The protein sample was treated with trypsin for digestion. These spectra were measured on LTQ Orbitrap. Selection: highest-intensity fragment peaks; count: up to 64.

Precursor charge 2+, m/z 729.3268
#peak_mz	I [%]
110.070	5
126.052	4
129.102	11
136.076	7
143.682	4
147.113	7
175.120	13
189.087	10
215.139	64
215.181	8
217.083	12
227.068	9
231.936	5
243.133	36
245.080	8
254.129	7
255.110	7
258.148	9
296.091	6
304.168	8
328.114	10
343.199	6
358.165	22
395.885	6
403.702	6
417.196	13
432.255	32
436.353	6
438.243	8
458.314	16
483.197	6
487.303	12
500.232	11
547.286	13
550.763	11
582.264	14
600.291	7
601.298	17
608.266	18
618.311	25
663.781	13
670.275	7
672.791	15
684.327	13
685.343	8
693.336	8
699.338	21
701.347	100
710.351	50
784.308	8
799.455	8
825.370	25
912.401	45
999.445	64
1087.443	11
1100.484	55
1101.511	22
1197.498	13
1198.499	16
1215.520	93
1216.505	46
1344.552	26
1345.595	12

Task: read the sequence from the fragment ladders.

The precursor sits at m/z 729.3268 with charge 2+, so the neutral mass is 1456.639 Da.

y ladder (C-terminus first), start = water + proton (19.018):
y1 147.113: +128.095 = K
y3 432.255: +285.142 = a gap (could be E + R, or V + W, in either order)
y4 547.286: +115.031 = D
y5 710.351: +163.065 = Y
y6 825.370: +115.019 = D
y7 912.401: +87.031 = S
y8 999.445: +87.044 = S
y9 1100.484: +101.039 = T
y10 1215.520: +115.036 = D
y11 1344.552: +129.032 = E
Beyond the last y ion, up to the whole peptide (MH+): 113.09 = L/I

b-ion series, N-terminus onward, starting at 1.007 (a proton):
b2 243.133: +242.126 = a gap (could be E + L/I, or K + N, in either order)
b3 358.165: +115.032 = D

These singly charged ions give only part of the sequence: LEDTSSDYD<285.142>K. Leu and Ile weigh the same, so both are written L.

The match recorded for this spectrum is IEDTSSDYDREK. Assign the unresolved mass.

Gap 285.142 -> RE (285.144)
Its calculated mass is 1456.632 Da, and the precursor gives 1456.639.

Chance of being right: 99%
Assigned peaks: y1-H2O (129.102); immonium Y (136.076); y1 (147.113); internal TS (189.087); a2 (215.139); internal DT (217.083); internal ED-H2O (227.068); b2 (243.133); internal ED (245.080); y2-H2O (258.148); b3 (358.165); y3 (432.255); y8++ (500.232); y4 (547.286); y10++ (608.266); y11-H2O++ (663.781); y11++ (672.791); y5 (710.351); y6 (825.370); y7 (912.401); y8 (999.445); y9 (1100.484); y10-H2O (1197.498); y10-NH3 (1198.499); y10 (1215.520); y11 (1344.552)